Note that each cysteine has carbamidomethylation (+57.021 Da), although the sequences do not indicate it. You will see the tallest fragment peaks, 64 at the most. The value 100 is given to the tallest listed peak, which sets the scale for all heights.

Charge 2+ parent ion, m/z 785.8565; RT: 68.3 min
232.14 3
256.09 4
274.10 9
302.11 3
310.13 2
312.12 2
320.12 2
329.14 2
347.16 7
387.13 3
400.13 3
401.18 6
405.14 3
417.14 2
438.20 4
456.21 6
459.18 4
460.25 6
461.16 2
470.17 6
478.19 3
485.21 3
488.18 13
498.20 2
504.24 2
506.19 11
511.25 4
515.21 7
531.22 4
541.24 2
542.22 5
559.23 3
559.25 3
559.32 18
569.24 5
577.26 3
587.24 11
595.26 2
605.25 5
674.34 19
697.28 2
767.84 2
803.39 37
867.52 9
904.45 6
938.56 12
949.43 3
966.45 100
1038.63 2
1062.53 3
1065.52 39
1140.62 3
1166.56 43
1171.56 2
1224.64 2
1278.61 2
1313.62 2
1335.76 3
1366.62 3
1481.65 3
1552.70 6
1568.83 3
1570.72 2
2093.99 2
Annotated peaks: y2 +GR = 232.14; y3 +D = 347.16; y4 +L = 460.25; y5 +V = 559.32; y6 +D = 674.34; y7 +E = 803.39; y8 +Y = 966.45; y9 +V = 1065.52; y10 +T = 1166.56; b3 +ADS = 274.10; b4 +M = 405.14; b5 +T = 506.19; b6 +V = 605.25; y8-NH3 = 949.43; y12-H2O = 1366.62; y13-H2O = 1481.65; b3-H2O = 256.09; b4-H2O = 387.13; b5-H2O = 488.18; b6-H2O = 587.24; a5 = 478.19; a6 = 577.26; int. SMT-H2O = 302.11; int. SMT = 320.12
Top hit: ADSMTVYEDVLDGR - almost certain, 99%
PTMs: none; Chemical formula: C65H103N17O26S; Calculated mass: 1569.6981 Da; Error: +0.2 ppm; Explained intensity: 71%; Observed mass: 1569.698 Da; Order not shown by the fragments: A1-S3, G13-R14

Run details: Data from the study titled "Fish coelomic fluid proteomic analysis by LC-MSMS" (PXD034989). Protease used: trypsin. Spectrometer: timsTOF Pro.